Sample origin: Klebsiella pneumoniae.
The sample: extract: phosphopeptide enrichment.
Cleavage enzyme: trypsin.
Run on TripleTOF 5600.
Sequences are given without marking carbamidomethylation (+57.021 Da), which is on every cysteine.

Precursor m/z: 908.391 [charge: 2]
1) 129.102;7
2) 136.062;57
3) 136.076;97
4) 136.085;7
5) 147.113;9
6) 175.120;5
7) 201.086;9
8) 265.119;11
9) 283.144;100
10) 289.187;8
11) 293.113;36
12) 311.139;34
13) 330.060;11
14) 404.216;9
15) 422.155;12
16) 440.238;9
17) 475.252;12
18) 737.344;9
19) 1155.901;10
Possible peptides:
1) YFYEEFAEFDADAAK (prob. 90%)
Modifications: none
Share of listed intensity explained: 78%
Cleavages seen: 6 of 14
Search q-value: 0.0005
Stretches of unproven order: Y1-F2, Y3-E8, F9-D10
Labelled peaks: 129.102 y1-H2O, 136.076 imm. Y, 147.113 y1, 201.086 AE internal, 265.119 YE-CO internal, 283.144 a2, 289.187 y3, 293.113 YE internal, 311.139 b2, 404.216 y4, 422.155 YEE internal, 475.252 y5, 737.344 y7